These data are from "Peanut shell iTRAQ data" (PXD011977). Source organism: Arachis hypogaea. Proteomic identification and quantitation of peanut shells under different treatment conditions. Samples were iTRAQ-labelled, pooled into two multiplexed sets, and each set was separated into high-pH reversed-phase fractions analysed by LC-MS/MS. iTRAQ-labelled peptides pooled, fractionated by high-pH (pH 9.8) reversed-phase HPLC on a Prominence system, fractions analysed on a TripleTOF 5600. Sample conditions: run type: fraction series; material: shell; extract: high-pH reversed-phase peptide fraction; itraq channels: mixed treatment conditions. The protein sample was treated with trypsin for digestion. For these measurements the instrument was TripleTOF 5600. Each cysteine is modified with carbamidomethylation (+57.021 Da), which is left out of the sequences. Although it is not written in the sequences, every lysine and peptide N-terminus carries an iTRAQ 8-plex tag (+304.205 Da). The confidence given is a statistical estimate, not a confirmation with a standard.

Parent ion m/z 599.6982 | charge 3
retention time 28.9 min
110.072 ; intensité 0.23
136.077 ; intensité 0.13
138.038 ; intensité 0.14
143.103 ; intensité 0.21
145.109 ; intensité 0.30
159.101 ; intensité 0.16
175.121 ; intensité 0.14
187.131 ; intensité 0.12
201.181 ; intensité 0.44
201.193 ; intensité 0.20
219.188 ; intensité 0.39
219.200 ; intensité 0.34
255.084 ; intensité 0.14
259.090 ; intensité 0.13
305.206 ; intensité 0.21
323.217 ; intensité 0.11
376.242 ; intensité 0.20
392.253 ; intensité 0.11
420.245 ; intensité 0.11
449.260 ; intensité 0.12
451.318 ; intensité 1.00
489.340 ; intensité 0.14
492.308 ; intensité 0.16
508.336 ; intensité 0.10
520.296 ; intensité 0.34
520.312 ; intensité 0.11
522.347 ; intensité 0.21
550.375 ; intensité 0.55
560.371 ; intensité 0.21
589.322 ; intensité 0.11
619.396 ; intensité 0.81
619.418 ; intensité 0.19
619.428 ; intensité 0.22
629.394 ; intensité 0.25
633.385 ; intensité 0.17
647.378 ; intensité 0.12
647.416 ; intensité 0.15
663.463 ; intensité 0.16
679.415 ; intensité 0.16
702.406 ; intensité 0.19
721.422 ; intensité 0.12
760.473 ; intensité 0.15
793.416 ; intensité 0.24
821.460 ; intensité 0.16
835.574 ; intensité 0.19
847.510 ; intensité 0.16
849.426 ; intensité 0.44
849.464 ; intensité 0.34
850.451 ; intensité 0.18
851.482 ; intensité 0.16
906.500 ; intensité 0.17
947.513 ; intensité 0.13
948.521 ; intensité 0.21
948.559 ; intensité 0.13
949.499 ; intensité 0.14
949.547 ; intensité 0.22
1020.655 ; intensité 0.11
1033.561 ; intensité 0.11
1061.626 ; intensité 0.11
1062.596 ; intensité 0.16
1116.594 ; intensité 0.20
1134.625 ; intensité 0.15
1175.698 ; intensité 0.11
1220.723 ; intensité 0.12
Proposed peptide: AIASLSGETIVK 0.99
Elemental formula: C66[13C]14H141N19[15N]2O24; Calculated mass: 1796.0869 Da; Bonds covered: 6 of 11; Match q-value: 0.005; Neutral mass: 1796.073 Da
Annotation: 451.318 y(1), 663.463 y(3), 489.340 b(2), 560.371 b(3), 760.473 b(5), 847.510 b(6), 1134.625 b(9), 1220.723 y(9)-NH3, 629.394 b(4)-H2O